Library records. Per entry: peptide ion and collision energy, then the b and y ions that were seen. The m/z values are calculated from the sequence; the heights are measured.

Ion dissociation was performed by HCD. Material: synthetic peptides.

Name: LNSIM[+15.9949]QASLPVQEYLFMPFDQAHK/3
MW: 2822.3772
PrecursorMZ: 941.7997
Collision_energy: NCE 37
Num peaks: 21
147.113 6 y1
228.134 27 b2
284.172 26 y2
315.166 22 b3
355.209 15 y3
421.711 8 y7^2+
428.250 4 b4
483.267 24 y4
575.286 5 b5
598.294 12 y5
703.344 4 b6
745.363 10 y6
774.381 8 b7
842.416 100 y7
861.413 5 b8
973.456 29 y8
1120.524 30 y9
1170.619 3 b11
1233.609 13 y10
1396.672 8 y11
1525.714 4 y12

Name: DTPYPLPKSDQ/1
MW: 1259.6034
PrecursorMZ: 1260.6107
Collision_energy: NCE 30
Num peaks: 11
147.076 2 y1
314.135 4 b3
349.135 3 y3
574.283 100 y5
687.335 5 b6
784.420 38 y7
947.483 3 y8
999.515 4 b9
1044.536 16 y9
1114.542 5 b10
1145.584 9 y10

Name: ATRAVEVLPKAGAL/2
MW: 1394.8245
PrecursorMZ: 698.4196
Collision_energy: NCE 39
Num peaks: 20
132.102 7 y1
173.092 3 b2
203.139 6 y2
260.160 2 y3
329.193 9 b3
331.198 1 y4
364.208 3 b7^2+
400.230 3 b4
420.751 1 b8^2+
459.293 6 y5
469.277 1 b9^2+
499.299 5 b5
556.345 18 y6
568.843 14 b11^2+
597.354 7 b12^2+
628.341 83 b6
669.429 2 y7
727.410 83 b7
840.494 100 b8
1065.641 8 b10

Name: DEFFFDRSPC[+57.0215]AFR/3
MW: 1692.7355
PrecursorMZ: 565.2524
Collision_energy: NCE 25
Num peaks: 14
175.119 2 y1
245.077 54 b2
325.658 3 y5^2+
392.145 17 b3
393.224 1 y3
447.224 7 y7^2+
504.738 17 y8^2+
539.214 2 b4
553.255 2 y4
578.272 87 y9^2+
650.308 4 y5
651.806 100 y10^2+
725.340 100 y11^2+
737.340 1 y6

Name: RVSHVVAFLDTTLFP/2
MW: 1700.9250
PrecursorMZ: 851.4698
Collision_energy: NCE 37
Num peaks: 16
116.071 32 y1
263.139 24 y2
375.224 100 b7^2+
448.759 56 b8^2+
480.268 11 b4
505.301 15 b9^2+
562.814 62 b10^2+
579.336 20 b5
613.338 7 b11^2+
678.405 36 b6
749.442 37 b7
896.510 35 b8
1009.594 15 b9
1124.621 32 b10
1326.716 5 b12
1439.801 5 b13

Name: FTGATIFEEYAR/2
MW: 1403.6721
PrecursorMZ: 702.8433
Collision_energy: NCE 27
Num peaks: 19
175.119 6 y1
246.156 5 y2
249.123 38 b2
306.145 19 b3
377.182 15 b4
409.219 10 y3
464.232 1 y7^2+
478.230 9 b5
514.756 2 y8^2+
538.262 14 y4
591.314 6 b6
629.309 5 y11^2+
667.305 29 y5
814.373 100 y6
927.457 41 y7
1028.505 54 y8
1099.542 9 y9
1156.563 63 y10
1257.611 8 y11

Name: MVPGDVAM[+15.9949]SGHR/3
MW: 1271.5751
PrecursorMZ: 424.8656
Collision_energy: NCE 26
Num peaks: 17
175.119 5 y1
228.619 1 y4^2+
231.116 15 b2
302.137 2 y5^2+
312.178 2 y2
337.656 2 y6^2+
387.190 2 y7^2+
444.703 4 y8^2+
456.231 15 y4
473.214 13 y9^2+
521.740 100 y10^2+
571.275 2 y11^2+
603.267 8 y5
674.304 15 y6
773.372 5 y7
888.399 4 y8
945.421 8 y9

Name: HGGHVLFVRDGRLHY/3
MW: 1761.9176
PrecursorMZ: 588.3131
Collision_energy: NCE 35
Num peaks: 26
182.081 4 y1
195.088 39 b2
244.622 5 b5^2+
252.109 23 b3
301.164 4 b6^2+
319.140 10 y2
323.177 4 y5^2+
374.698 2 b7^2+
389.168 9 b4
432.224 3 y3
502.283 2 b9^2+
508.275 2 y8^2+
559.796 4 b10^2+
581.809 3 y9^2+
588.325 100 y4
601.320 4 b6
638.352 12 y10^2+
645.347 16 y5
666.358 2 b12^2+
687.886 17 y11^2+
722.900 13 b13^2+
748.389 3 b7
756.415 12 y12^2+
760.374 5 y6
784.926 32 y13^2+
813.437 95 y14^2+